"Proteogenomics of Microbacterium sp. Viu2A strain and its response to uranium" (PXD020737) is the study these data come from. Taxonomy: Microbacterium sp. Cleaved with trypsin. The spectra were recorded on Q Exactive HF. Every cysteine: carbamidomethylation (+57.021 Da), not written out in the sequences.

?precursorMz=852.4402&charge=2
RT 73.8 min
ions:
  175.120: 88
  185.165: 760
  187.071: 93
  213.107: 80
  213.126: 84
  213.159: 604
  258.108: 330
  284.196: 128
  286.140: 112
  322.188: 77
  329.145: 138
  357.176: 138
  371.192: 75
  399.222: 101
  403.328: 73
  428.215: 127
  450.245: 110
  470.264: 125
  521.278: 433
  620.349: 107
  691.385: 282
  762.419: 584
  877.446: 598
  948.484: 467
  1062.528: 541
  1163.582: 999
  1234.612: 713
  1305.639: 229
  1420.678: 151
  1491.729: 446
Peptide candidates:
1) IVADAATNADAAVAQFR [0.99]
Mods: none; Formula: C73H118N22O25; Monoisotopic mass: 1702.8638 Da; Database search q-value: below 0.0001; From protein: Methionine--tRNA ligase (metG, A0AAD3X567); Position in protein: 396-412; Order taken from the database: I1-V2
Ions assigned: y1 = 175.120, y2 = 322.188, y3 = 450.245, y4 = 521.278, y5 = 620.349, y6 = 691.385, y7 = 762.419, y8 = 877.446, y9 = 948.484, y10 = 1062.528, y11 = 1163.582, y12 = 1234.612, y13 = 1305.639, y14 = 1420.678, y15 = 1491.729, b2 = 213.159, b3 = 284.196, b4 = 399.222, b5 = 470.264, a2 = 185.165, internal-AD = 187.071, internal-ADA = 258.108, internal-VAD = 286.140, internal-ADAA = 329.145, internal-VADA = 357.176